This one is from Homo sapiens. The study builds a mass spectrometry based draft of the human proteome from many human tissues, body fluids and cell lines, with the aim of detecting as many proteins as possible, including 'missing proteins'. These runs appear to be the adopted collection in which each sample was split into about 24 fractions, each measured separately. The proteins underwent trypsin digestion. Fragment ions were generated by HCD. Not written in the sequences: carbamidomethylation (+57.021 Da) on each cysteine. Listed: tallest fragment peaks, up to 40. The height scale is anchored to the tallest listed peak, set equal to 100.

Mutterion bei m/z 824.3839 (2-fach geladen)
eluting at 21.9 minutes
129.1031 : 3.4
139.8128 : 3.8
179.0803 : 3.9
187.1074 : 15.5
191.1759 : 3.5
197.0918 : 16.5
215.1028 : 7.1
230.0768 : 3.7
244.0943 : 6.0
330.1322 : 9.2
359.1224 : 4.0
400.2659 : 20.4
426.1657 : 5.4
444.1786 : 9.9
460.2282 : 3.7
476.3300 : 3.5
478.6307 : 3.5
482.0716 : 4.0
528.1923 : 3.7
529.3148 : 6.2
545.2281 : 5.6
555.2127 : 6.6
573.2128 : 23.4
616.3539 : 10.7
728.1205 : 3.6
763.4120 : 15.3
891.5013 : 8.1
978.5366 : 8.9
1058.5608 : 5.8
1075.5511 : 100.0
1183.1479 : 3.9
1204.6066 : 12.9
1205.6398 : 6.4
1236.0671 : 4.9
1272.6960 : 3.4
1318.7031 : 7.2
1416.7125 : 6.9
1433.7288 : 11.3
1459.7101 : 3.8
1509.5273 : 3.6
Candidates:
- [Acetyl]-ATDNEPSQFSEPRK (confidence 0.99)
Chemical formula: C69H106N20O27
Error: -0.2 ppm
Bonds covered: 7 of 13
Species: Homo sapiens
Precursor neutral mass: 1646.753 Da
Order not fixed by the main ion series: A1-T2, P6-Q8, F9-S10, P12-K14
Interpreted peaks: 129.1031 y1-H2O, 187.1074 a2, 197.0918 b2-H2O, 215.1028 b2, 230.0768 internal-DN, 244.0943 internal-NE, 330.1322 b3, 359.1224 internal-DNE, 400.2659 y3, 426.1657 b4-H2O, 444.1786 b4, 529.3148 y4, 555.2127 b5-H2O, 573.2128 b5, 763.4120 y6, 1075.5511 y9, 1204.6066 y10